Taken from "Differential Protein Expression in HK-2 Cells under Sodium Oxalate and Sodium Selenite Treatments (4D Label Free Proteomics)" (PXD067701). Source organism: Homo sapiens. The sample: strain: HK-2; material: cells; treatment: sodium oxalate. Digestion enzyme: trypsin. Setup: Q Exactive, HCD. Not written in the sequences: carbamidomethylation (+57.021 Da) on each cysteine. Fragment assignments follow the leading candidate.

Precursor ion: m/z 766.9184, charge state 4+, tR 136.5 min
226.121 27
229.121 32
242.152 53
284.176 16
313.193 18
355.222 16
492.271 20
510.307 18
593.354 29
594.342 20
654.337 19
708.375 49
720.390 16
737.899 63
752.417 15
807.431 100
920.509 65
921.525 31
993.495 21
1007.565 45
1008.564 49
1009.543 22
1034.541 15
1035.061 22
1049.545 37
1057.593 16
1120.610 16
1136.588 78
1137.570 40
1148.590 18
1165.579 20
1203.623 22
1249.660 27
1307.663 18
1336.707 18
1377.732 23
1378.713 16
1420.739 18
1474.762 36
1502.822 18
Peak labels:
284.18: y2 +HK
492.27: y4 +HA
720.39: y6 +DL
807.43: y7 +S
920.51: y8 +L
1049.55: y9 +E
1136.59: y10 +S
1249.66: y11 +L
1377.73: y13 +GA
1474.76: y14 +P
737.90: y14^2
1034.54: y19^2
1148.59: y21^2 +VE
242.15: b3 +VAA
313.19: b4 +A
1008.56: b20^2
1120.61: b22-H2O^2
226.12: int. PGA
229.12: int. VE
Proposed peptide: VAAALTK(+43.01)AVEHLDDLPGALSELSDLHAHK
ID confidence: 0.40